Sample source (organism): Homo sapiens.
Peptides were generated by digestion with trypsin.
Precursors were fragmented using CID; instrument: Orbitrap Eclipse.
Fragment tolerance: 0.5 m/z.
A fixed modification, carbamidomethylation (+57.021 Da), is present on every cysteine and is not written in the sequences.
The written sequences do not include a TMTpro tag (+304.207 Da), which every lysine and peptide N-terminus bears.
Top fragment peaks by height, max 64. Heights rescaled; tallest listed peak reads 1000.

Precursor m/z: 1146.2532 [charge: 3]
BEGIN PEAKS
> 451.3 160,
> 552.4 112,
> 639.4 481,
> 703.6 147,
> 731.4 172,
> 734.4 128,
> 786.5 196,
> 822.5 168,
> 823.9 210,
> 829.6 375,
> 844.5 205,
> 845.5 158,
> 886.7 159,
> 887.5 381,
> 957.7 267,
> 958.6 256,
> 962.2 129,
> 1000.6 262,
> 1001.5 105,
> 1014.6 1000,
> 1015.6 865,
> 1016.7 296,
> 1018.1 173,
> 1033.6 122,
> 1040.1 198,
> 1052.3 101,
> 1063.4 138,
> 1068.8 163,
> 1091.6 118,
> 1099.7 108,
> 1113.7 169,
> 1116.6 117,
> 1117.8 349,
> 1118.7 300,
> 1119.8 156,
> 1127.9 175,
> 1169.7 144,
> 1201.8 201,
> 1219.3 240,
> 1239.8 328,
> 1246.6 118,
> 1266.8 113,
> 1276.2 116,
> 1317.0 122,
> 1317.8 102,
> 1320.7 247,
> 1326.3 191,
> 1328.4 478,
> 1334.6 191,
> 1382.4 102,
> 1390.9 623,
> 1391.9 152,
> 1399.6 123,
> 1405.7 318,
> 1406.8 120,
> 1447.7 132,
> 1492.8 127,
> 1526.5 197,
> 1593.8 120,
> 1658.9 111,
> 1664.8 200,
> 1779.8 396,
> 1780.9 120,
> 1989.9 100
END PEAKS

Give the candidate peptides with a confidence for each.
WENPLM(+15.99)GWASTADPLSNM(+15.99)VLTFSTK [99%]

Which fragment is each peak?
b22-H2O²⁺ 1390.9 | y3 639.4 | b13 1779.8 | y5 887.5 | y12²⁺ 829.6 | b9 1405.7 | y6 1000.6 | b19²⁺ 1219.3 | b12-H2O²⁺ 823.9 | b12 1664.8 | y4 786.5 | b21²⁺ 1326.3 | b8 1334.6 | y1 451.3 | b9²⁺ 703.6 | b18²⁺ 1169.7 | y10 1447.7 | b3 734.4 | b10 1492.8 | b22²⁺ 1399.6 | b13 isotope 1780.9 | b9 isotope 1406.8 | b11 1593.8 | b6 1091.6 | y8 1246.6 | b20-H2O²⁺ 1266.8 | y2 552.4 | y7 1099.7 | y6 isotope 1001.5 | y17²⁺ 1052.3 | b15 1989.9

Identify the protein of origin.
NADH dehydrogenase [ubiquinone] iron-sulfur protein 4, mitochondrial (NDUFS4, O43181), residues 107 to 131.

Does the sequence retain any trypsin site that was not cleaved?
No missed cleavages.

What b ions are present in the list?
b3, b6, b8, b9, b10, b11, b12, b13, b15, b18, b19, b21 and b22.